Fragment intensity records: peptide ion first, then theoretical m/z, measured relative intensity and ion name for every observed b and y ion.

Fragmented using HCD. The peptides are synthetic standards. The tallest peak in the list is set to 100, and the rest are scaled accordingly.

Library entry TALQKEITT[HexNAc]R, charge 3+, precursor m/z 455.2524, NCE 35
```
173.092/100 (b(2))
175.119/26 (y(1))
286.176/23 (b(3))
414.235/5 (b(4))
479.246/2 (y(2))
580.294/13 (y(3))
671.372/8 (b(6))
693.378/14 (y(4))
822.420/16 (y(5))
950.515/18 (y(6))
1078.574/2 (y(7))
```

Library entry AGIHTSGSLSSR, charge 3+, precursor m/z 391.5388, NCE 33
```
129.066/4 (b(2))
175.095/1 (y(3)²⁺)
175.119/39 (y(1))
231.637/2 (y(4)²⁺)
262.151/17 (y(2))
349.183/100 (y(3))
379.209/8 (b(4))
462.267/20 (y(4))
466.233/8 (y(9)²⁺)
480.257/6 (b(5))
549.299/6 (y(5))
567.289/2 (b(6))
606.321/10 (y(6))
624.310/5 (b(7))
693.353/22 (y(7))
711.342/9 (b(8))
794.400/12 (y(8))
931.459/1 (y(9))
```

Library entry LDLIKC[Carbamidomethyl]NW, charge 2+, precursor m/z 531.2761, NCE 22
```
205.097/94 (y(1))
229.118/80 (b(2))
319.140/5 (y(2))
342.202/54 (b(3))
417.221/35 (y(6)²⁺)
429.231/6 (b(7)²⁺)
455.286/13 (b(4))
479.171/9 (y(3))
607.266/73 (y(4))
720.350/67 (y(5))
743.412/6 (b(6))
833.434/100 (y(6))
857.455/65 (b(7))
948.461/40 (y(7))
```

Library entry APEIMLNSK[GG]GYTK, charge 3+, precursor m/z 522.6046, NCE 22
```
147.113/26 (y(1))
169.097/21 (b(2))
248.160/12 (y(2))
298.140/14 (b(3))
355.695/5 (y(5)²⁺)
399.211/23 (y(6)²⁺)
411.224/19 (y(3))
456.233/19 (y(7)²⁺)
468.245/51 (y(4))
512.775/14 (y(8)²⁺)
542.264/21 (b(5))
549.784/5 (b(9)²⁺)
578.295/26 (y(9)²⁺)
634.837/33 (y(10)²⁺)
655.348/21 (b(6))
699.358/77 (y(11)²⁺)
710.383/19 (y(5))
747.885/100 (y(12)²⁺)
769.391/12 (b(7))
797.415/19 (y(6))
856.423/5 (b(8))
911.458/12 (y(7))
1024.542/5 (y(8))
```